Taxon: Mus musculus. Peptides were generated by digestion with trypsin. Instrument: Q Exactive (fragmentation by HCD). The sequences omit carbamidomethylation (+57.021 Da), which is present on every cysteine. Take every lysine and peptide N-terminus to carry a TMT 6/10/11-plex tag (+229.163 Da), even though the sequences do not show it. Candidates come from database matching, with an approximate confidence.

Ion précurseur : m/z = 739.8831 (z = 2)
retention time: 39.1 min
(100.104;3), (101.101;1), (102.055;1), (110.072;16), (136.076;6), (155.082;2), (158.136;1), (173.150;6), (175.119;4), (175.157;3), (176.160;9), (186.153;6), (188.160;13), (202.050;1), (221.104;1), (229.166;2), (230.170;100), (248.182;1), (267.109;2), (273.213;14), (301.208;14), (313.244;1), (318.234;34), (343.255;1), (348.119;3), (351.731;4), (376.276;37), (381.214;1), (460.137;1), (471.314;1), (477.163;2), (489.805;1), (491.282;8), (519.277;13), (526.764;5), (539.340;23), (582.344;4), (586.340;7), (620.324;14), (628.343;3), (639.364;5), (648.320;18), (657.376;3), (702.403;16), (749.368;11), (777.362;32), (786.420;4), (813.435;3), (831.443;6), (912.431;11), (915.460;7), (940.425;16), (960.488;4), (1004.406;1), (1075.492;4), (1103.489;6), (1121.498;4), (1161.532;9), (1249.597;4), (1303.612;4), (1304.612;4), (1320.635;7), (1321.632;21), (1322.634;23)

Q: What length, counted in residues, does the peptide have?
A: It contains 7 residues.

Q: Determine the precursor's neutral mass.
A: From (m/z − 1.00728) × 2 we get 1477.752 Da.

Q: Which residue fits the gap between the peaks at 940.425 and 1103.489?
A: Observed difference: 163.064. Matching residue: tyrosine (Y). Residue mass: 163.063.

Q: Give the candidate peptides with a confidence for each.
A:
* AW[Dioxidation]EEYYK (90%)

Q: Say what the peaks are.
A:
E immonium	102.055
Y immonium	136.076
tag ion	230.170
a1	273.213
b1	301.208
internal-W[Dioxidation]E	348.119
y1	376.276
internal-W[Dioxidation]EE	477.163
a2	491.282
b2	519.277
y2	539.340
a3	620.324
b3	648.320
y3	702.403
a4	749.368
b4	777.362
y4-H2O	813.435
y4	831.443
a5	912.431
b5	940.425
y5	960.488
a6	1075.492
b6	1103.489
y6-NH3	1161.532

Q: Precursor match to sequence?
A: The deviation from the calculated m/z of 739.8820 is +1.5 ppm.